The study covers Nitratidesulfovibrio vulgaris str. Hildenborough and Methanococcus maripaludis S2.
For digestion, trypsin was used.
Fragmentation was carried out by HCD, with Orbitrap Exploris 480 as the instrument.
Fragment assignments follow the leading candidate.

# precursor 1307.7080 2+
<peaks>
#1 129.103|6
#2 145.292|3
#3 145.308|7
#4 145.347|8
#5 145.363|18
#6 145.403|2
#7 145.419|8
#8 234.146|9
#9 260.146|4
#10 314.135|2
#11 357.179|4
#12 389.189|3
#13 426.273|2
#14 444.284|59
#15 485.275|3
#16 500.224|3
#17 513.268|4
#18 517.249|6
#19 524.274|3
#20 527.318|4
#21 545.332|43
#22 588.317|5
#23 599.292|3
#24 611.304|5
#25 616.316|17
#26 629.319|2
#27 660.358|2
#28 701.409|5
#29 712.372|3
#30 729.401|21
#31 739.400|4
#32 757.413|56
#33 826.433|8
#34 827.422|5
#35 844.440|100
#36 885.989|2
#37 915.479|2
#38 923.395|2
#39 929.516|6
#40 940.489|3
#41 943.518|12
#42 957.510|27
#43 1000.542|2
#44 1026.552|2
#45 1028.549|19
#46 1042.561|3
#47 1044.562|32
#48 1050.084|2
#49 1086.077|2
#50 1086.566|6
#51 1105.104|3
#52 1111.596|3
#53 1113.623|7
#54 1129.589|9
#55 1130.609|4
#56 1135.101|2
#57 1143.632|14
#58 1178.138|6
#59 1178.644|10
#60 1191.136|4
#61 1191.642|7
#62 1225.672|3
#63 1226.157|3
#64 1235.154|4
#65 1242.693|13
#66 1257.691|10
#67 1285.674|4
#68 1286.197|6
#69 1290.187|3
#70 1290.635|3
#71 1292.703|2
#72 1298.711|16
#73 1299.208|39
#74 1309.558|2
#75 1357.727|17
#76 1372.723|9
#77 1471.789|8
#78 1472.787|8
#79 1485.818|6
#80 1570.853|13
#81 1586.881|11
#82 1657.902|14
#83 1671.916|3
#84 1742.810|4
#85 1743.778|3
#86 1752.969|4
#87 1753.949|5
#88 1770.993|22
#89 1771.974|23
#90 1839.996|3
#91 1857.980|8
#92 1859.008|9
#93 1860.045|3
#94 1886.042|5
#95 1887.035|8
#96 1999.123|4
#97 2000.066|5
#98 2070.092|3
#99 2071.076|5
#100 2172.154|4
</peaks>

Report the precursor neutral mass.
It is 2613.401 Da, since (m/z − 1.00728) × 2 gives that value.

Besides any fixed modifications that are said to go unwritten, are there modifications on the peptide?
No modification to report.

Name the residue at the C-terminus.
Lysine, written K.

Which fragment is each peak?
844.440 (y8) | 444.284 (y4) | 757.413 (y7) | 545.332 (y5) | 1299.208 (parent-NH3(2+)) | 1044.562 (y10) | 957.510 (b8) | 1770.993 (b16) | 729.401 (b6) | 1028.549 (b9) | 1357.727 (y13) | 616.316 (b5) | 1298.711 (parent-H2O(2+)) | 1143.632 (y11) | 1657.902 (y16) | 1242.693 (y12) | 1570.853 (b14) | 943.518 (y9) | 1586.881 (y15) | 1257.691 (b11) | 1178.644 (y22(2+) iso1) | 1129.589 (b10) | 1372.723 (b12) | 234.146 (y2) | 1472.787 (b13 iso1) | 1471.789 (b13) | 826.433 (y8-H2O) | 1857.980 (b17) | 1887.035 (y18 iso1) | 1113.623 (y21(2+)) | 1191.642 (b22(2+) iso1) | 1485.818 (y14) | 929.516 (b17(2+)) | 517.249 (b4) | 129.103 (y1-H2O) | 1178.138 (y22(2+)) | 1886.042 (y18) | 701.409 (a6) | 1753.949 (b16-NH3) | 588.317 (a5) | 611.304 (int PDTPIS) | 827.422 (y8-NH3) | 739.400 (y7-H2O) | 1999.123 (y19) | 357.179 (int EQV) | 527.318 (y5-H2O) | 1752.969 (b16-H2O) | 260.146 (b2) | 1191.136 (b22(2+)) | 2070.092 (b19) | 524.274 (int PDTPI) | 1671.916 (b15) | 599.292 (b5-NH3) | 1105.104 (y21-NH3(2+)) | 712.372 (b6-NH3) | 389.189 (b3) | 1111.596 (b10-H2O) | 940.489 (b8-NH3) | 500.224 (b4-NH3) | 1839.996 (b17-H2O) | 485.275 (int KEQV) | 1225.672 (y12-NH3) | 1226.157 (b23-NH3(2+)) | 1026.552 (y10-H2O) | 314.135 (int PDT) | 885.989 (b16(2+)) | 426.273 (y4-H2O) | 660.358 (y6) | 1086.077 (b20(2+))

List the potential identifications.
MKEQVIDIATKDVVTVSPDTPISK
Estimated confidence: probable, 95%